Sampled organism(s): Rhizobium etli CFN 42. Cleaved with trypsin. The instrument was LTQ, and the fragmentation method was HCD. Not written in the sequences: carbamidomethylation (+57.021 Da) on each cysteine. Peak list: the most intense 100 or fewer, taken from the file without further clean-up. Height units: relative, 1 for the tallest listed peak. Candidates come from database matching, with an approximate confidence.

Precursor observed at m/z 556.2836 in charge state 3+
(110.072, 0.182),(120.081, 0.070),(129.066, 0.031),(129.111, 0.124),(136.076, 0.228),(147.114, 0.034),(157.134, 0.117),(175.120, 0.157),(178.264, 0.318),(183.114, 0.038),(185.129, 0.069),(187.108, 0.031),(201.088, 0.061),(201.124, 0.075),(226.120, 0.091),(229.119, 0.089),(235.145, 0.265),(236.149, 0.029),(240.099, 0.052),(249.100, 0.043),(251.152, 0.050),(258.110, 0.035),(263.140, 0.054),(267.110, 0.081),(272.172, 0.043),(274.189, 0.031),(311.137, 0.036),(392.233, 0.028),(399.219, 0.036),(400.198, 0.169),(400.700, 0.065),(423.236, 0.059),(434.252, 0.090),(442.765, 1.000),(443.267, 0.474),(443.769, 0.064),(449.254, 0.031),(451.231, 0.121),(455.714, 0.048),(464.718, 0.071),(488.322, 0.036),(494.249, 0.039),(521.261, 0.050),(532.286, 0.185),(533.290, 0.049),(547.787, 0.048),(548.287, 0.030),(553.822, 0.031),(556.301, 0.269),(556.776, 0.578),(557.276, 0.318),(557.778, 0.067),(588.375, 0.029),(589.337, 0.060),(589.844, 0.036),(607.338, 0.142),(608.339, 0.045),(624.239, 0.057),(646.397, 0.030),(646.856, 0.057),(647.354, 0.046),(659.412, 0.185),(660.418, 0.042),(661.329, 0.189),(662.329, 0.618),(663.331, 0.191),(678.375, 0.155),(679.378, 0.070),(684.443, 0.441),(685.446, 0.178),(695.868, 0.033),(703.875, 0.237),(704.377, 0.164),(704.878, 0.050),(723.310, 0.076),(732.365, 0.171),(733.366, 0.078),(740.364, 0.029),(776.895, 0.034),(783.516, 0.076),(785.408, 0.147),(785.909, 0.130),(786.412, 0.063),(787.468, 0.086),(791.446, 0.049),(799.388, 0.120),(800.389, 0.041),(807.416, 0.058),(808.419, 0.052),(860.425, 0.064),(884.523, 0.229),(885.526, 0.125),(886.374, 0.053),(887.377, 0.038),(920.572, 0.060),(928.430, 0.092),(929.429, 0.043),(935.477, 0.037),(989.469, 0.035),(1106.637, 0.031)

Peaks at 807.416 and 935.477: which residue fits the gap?
A residue mass of 128.059, that of glutamine (Q), matches the observed gap of 128.061.

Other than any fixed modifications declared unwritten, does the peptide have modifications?
None.

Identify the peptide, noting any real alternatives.
HLGWLAEQAEGSNVR
Posterior probability: 99%

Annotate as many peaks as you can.
y_6 = 661.329 | y_5 = 532.286 | imm H = 110.072 | y_7 = 732.365 | y_1 = 175.120 | b_6 = 678.375 | b_5 = 607.338 | y_7+i = 733.366 | b_6+i = 679.378 | y_8 = 860.425 | b_7 = 807.416 | b_7+i = 808.419 | b_2 = 251.152 | y_5+i = 533.290 | b_5+i = 608.339 | b_4 = 494.249 | b_8 = 935.477 | y_9 = 989.469 | y_2 = 274.189
Probable second peptide in the scan: VYNDAGEHVPVTVLR [z=3] - b_2 = 263.140 | y_4 = 488.322 | y_6 = 684.443 | y_7 = 783.516 | b_8 = 886.374 | y_8 = 920.572 | y_10 = 1106.637